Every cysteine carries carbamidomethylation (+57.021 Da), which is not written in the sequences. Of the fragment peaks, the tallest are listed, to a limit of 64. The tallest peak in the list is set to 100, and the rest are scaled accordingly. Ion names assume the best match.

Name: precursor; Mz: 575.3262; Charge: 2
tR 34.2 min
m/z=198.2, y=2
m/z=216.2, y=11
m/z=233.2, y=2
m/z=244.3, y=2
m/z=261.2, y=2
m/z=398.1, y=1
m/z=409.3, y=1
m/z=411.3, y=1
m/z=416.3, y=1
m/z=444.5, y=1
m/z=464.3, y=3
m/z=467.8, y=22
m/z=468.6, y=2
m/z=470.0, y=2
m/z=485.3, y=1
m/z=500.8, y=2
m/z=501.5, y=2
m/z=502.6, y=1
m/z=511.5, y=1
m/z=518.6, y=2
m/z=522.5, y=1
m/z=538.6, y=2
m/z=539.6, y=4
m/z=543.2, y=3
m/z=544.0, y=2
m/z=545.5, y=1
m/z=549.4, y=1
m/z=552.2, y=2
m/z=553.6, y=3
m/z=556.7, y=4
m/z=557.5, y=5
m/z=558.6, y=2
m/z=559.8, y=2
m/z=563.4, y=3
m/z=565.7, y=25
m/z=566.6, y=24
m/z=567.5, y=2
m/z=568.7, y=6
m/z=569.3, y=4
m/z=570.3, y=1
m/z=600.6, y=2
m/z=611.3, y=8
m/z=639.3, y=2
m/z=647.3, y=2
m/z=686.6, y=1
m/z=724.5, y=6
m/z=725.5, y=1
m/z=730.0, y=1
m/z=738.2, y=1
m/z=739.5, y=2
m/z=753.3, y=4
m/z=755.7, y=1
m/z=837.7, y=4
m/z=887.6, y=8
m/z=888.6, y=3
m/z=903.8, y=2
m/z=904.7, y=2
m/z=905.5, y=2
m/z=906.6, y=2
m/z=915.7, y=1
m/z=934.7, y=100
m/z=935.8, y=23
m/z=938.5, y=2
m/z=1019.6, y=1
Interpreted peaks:
198.2 b2-H2O
216.2 b2
464.3 y4
467.8 y8++
539.6 b5
611.3 y5
724.5 y6
725.5 y6 M+1
837.7 y7
887.6 b8-NH3
888.6 b8-NH3 M+1
904.7 b8
934.7 y8
935.8 y8 M+1
Top candidate: SKPIIFSMAR (confidence 0.45); or SKPLIFSMAR (confidence 0.45); or SKPILFSMAR (confidence 0.05)
The sequence fits with Ile and with Leu.

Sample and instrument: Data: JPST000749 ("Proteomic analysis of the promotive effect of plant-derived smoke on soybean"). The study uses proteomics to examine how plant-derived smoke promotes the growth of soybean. Sample details: organism: Glycine max (soybean). Digestion enzyme: trypsin. The peptides were measured on LTQ Orbitrap. Fragments were measured at unit resolution, so match them within 0.5 m/z.